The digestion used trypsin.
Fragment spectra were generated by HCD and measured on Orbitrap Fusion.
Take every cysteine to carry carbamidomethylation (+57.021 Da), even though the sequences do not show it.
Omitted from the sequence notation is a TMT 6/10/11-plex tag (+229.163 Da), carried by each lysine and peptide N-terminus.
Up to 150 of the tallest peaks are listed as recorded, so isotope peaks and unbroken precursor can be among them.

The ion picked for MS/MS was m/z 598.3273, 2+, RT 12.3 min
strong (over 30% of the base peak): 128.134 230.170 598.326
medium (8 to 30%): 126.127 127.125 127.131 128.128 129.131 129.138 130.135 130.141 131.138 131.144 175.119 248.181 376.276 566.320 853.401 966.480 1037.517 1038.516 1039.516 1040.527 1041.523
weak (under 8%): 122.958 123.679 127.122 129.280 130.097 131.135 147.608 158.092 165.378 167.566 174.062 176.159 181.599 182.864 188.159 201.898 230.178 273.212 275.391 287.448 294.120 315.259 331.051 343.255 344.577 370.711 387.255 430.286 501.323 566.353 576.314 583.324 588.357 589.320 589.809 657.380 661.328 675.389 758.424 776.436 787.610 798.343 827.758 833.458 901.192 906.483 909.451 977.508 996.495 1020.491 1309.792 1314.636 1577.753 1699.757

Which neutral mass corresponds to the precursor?
Neutral mass: 1194.640 Da; formula: (m/z − 1.00728) × 2.

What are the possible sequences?
LSASSTGSTR
Conf.: very high
Other possibilities: -

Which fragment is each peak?
175.119 is y1 +R; 853.401 is y9; 343.255 is b1 +L; 430.286 is b2 +S; 501.323 is b3 +A; 588.357 is b4 +S; 675.389 is b5 +S; 776.436 is b6 +T; 833.458 is b7 +G; 158.092 is y1-NH3; 657.380 is b5-H2O; 758.424 is b6-H2O; 315.259 is a1; 589.320 is precursor-H2O 2+; 589.809 is precursor-NH3 2+; 598.326 is precursor 2+; 230.170 is whole tag; 126.127 is reporter; 127.122 is reporter; 127.125 is reporter; 127.131 is reporter; 128.128 is reporter; 128.134 is reporter; 129.131 is reporter; 129.138 is reporter; 130.135 is reporter; 130.141 is reporter; 131.135 is reporter; 131.138 is reporter; 131.144 is reporter

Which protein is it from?
Breast cancer anti-estrogen resistance protein 1 (Bcar1, Q63767), residues 525 to 534.